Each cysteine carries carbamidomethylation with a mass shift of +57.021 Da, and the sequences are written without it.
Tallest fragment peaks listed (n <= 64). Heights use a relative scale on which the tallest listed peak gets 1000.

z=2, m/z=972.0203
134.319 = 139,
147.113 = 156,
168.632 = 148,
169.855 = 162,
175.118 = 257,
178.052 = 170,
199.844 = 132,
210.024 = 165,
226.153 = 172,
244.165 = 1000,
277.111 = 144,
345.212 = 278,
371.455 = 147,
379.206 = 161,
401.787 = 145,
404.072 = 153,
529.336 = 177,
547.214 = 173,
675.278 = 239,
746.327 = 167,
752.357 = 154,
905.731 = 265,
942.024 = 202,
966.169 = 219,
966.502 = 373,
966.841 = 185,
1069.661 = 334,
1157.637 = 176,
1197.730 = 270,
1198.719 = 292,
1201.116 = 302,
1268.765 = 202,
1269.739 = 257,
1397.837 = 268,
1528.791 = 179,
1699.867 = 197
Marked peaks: 147.113 y1, 226.153 y2-H2O, 244.165 y2, 345.212 y3, 529.336 y5, 547.214 b6, 675.278 b7, 746.327 b8, 1069.661 y10, 1197.730 y11, 1268.765 y12, 1699.867 b17
Peptide matches:
* AGMSAEQAQGLLEKIATPK (strong, 90%)
Theoretical neutral mass: 1942.0194 Da | Error: +3.4 ppm | Explained intensity: 41% | Cleavages seen: 8 of 18 | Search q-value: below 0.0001 | Protein: Glutathione S-transferase kappa 1 (GSTK1, Q9Y2Q3) | Residues: 145-163

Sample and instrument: Species listed for the study: Homo sapiens and Mus musculus. The digestion used trypsin. The instrument in this experiment was Q Exactive.